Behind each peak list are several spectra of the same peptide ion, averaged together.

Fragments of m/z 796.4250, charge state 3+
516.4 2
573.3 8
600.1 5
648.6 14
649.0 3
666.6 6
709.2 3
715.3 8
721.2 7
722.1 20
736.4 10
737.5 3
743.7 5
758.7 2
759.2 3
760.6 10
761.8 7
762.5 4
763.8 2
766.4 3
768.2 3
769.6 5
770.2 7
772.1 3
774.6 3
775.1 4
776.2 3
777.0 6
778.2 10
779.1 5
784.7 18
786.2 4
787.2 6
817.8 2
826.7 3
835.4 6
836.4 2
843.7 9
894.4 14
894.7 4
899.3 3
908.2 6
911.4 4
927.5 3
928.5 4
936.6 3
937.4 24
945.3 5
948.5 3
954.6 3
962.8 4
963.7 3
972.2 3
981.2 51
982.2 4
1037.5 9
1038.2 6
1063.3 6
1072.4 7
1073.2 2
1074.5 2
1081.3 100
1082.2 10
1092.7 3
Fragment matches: 516.4 is y6, 573.3 is y7, 736.4 is y8, 835.4 is y9, 948.5 is y10, 648.6 is y13^2+, 722.1 is y14^2+, 843.7 is y16^2+, 894.4 is y17^2+, 937.4 is y18^2+, 981.2 is y19^2+, 1037.5 is y20^2+, 1081.3 is y21^2+, 737.5 is y8 iso1, 836.4 is y9 iso1
Assignment: LISLSSTNEFPHLLVYGPSGAGK
Posterior probability: 99%
Next best: none in contention
Modifications: none
Share of listed intensity explained: 54%
Protein match: Replication factor C subunit 5 (rfc5, O94697)
Organism: Schizosaccharomyces pombe
Residues whose order the peaks leave open: N8-E9, P11-L13, P18-K23

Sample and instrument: Species sampled: Schizosaccharomyces pombe. Fragmentation = CID. Fragment tolerance: 0.5 m/z.